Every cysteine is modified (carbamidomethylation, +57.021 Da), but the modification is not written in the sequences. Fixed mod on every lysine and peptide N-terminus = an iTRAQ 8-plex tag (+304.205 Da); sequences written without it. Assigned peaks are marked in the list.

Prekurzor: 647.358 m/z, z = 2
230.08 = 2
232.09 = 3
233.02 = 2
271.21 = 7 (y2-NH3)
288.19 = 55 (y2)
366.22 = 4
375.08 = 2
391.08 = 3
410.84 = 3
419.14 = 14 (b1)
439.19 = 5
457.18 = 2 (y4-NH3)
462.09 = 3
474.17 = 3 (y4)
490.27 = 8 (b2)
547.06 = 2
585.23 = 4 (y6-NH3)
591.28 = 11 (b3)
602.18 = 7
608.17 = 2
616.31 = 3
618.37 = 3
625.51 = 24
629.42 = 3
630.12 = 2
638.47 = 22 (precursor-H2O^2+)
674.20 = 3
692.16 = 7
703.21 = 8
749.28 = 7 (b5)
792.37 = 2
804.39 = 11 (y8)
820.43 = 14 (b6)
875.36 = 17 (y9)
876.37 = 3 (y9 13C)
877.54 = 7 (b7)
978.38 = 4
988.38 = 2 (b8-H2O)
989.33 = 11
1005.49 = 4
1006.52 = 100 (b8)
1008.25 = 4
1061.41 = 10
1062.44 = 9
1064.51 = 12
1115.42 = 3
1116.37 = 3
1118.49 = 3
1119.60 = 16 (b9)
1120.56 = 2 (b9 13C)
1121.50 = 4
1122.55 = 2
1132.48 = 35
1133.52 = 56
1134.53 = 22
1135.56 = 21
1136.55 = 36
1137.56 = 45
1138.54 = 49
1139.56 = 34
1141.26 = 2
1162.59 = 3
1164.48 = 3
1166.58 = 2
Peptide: NATTGAGELR
Estimated confidence: almost certain, 99%
Mods: only the fixed ones | Calculated monoisotopic mass: 1292.6991 Da | Cleavages seen: 8 of 9 | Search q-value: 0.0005 | Protein: Clathrin heavy chain (CHC1, P22137) | Position in protein: 226-235

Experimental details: Source species: Saccharomyces cerevisiae. Enzyme used for proteolysis: trypsin. Note that fragmentation was by CID. Fragment masses are of low resolution, good to about 0.5 m/z.